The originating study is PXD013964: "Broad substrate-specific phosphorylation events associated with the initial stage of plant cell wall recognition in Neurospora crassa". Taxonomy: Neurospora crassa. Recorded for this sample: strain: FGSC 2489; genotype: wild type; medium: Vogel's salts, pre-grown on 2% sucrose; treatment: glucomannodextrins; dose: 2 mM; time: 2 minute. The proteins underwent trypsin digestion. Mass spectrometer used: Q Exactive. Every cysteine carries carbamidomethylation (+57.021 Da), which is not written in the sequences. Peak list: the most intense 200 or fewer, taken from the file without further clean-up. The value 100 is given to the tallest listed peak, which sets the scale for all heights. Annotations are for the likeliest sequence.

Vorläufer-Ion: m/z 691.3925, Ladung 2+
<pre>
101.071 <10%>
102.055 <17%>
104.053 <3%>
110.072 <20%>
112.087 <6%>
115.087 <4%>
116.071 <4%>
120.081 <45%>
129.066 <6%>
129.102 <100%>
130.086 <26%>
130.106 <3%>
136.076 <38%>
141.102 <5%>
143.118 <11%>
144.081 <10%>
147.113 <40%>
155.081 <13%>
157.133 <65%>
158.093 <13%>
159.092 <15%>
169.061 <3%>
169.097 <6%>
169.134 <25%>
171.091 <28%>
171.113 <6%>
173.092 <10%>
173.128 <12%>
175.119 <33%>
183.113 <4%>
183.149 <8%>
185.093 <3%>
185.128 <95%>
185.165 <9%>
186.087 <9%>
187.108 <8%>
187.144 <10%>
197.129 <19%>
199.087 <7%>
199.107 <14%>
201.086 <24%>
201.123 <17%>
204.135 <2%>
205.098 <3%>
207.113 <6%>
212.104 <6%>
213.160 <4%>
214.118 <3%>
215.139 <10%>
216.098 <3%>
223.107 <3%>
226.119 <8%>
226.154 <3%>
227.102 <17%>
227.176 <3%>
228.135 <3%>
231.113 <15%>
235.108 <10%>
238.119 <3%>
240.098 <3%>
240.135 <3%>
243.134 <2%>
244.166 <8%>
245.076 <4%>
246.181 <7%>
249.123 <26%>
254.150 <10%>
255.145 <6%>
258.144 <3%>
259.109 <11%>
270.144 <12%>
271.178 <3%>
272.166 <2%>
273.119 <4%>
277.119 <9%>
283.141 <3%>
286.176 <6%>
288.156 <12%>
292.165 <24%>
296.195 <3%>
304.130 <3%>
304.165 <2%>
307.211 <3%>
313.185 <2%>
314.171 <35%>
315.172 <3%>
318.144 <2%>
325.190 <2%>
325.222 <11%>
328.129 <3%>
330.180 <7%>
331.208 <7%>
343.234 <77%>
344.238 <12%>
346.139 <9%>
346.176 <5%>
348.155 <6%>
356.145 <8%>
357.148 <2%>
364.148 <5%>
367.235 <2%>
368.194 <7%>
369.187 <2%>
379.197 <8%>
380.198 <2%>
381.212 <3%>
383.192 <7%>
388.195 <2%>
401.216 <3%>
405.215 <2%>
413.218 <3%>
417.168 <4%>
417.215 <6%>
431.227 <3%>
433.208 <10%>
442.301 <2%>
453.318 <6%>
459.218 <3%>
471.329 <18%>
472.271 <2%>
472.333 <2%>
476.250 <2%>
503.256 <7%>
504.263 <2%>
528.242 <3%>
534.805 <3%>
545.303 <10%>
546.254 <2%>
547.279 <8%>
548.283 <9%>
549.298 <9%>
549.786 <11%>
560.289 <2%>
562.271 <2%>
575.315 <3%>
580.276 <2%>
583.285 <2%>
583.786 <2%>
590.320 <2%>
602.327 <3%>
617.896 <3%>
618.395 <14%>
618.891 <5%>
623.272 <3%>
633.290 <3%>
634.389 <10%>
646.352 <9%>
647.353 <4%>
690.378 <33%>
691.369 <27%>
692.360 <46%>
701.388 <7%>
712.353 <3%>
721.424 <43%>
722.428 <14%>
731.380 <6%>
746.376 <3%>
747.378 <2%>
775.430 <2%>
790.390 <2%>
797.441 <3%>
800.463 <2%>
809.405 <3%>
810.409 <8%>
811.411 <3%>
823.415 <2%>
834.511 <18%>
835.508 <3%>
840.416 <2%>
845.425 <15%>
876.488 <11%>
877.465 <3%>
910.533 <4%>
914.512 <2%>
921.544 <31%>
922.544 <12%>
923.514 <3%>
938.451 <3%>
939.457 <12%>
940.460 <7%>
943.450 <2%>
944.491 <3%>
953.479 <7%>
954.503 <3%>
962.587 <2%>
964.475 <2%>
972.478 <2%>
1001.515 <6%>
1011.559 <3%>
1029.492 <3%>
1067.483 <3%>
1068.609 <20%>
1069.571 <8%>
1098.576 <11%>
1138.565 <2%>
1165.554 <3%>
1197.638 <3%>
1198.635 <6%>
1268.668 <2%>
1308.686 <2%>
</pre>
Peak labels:
147.11 y1 +K
246.18 y2 +V
343.23 y3 +P
471.33 y4 +K
634.39 y5 +Y
721.42 y6 +S
834.51 y7 +I
921.54 y8 +S
1068.61 y9 +F
534.81 y9^2+
185.13 b2 +LA
314.17 b3 +E
129.10 y1-H2O
130.09 y1-NH3
325.22 y3-H2O
453.32 y4-H2O
590.32 y10-H2O^2+
560.29 b10-NH3^2+
157.13 a2
286.18 a3
270.14 int SIS-H2O
288.16 int SIS
346.14 int EFS-H2O
348.16 int AEF
364.15 int EFS
379.20 int SYK
476.25 int SYKP
102.06 immonium E
120.08 immonium F
136.08 immonium Y
130.11 y1-H2O isotope
315.17 b3 isotope
344.24 y3 isotope
380.20 int SYK isotope
472.33 y4 isotope
722.43 y6 isotope
835.51 y7 isotope
922.54 y8 isotope
Putative peptide: LAEFSISYKPVK - firm, 99%
Matched intensity: 42%; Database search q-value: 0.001; Source protein: Ribosomal protein S12 (NCU00971, Q7SGF1); Protein positions: 123-134; Taxon: Neurospora crassa; Measured neutral mass: 1380.770 Da; Specificity: one end was not made by the enzyme